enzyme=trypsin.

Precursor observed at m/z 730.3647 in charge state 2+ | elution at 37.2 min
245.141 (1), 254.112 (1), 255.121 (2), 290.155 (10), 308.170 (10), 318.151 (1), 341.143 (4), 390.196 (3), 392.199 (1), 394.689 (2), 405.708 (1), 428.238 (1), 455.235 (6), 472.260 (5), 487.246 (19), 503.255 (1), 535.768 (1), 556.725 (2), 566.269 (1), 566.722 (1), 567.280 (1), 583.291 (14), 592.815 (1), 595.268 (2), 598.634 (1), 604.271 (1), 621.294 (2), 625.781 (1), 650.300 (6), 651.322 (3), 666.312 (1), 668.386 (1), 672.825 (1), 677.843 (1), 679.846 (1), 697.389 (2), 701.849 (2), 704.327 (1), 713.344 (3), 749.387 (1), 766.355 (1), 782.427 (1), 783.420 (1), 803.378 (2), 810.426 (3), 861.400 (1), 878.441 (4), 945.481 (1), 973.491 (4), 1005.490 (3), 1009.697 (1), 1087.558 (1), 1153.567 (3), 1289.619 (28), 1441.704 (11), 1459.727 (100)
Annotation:
  1459.727 parent
  1289.619 y10
  487.246 y4
  583.291 b5
  308.170 b3
  290.155 b3-18
  650.300 y5
  455.235 b4
  341.143 internal-PQD
  973.491 b8
  810.426 b7
  1005.490 y8
  390.196 y3
  701.849 y11^2
  405.708 b7^2
  566.269 b5-17
  535.768 b9^2
  782.427 a7
  945.481 a8
  503.255 y8^2
Sequence: GLHFQINYPQDK
Confidence: 99%
Alternatives: none
Modifications: none
Monoisotopic mass: 1458.7256 Da
Intensity explained: 76%
Cleavages seen: 8 of 11
Observed mass: 1458.715 Da
Residues whose order the peaks leave open: I6-N7, Q10-K12